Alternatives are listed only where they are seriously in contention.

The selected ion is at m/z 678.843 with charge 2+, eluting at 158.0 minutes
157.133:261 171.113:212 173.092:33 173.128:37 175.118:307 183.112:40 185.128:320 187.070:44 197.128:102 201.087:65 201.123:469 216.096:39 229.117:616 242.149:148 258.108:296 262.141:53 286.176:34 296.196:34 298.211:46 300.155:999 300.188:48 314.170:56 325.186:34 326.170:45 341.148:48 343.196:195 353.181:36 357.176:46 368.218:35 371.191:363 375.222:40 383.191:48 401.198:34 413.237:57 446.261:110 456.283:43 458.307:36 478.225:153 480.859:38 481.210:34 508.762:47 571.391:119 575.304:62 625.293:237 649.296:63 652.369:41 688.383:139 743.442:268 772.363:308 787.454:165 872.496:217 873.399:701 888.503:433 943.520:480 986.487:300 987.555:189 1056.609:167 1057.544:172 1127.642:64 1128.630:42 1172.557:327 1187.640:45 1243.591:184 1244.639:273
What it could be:
1) IADALTFFSSER [firm]
PTMs: none
Elemental formula: C61H93N15O20
Calculated monoisotopic mass: 1355.6721 Da
Share of listed intensity explained: 47%
Backbone bonds with an ion: 9 of 11
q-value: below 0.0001
Organism: Pseudomonas aeruginosa
Order taken from the database: S9-E11
Annotated peaks: a2 (157.133), y1 (175.118), b2 (185.128), internal AD (187.070), internal ADA (258.108), internal ALT (286.176), b3 (300.155), a4 (343.196), b4-H2O (353.181), b4 (371.191), y4 (478.225), y5 (625.293), y6 (772.363), y7 (873.399), y8 (986.487), y10 (1172.557), y11 (1243.591)
Probable second peptide in the scan: LGAEVTVLEALDK (2+, m/z 679.38): b2 (171.113), b3 (242.149), y2 (262.141), y3 (375.222), y4 (446.261), y5 (575.304), y6 (688.383), y7 (787.454), y8 (888.503)

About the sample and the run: The biological material was derived from Pseudomonas aeruginosa PAO1. Protein digestion was performed with trypsin. The instrument in this experiment was Q Exactive.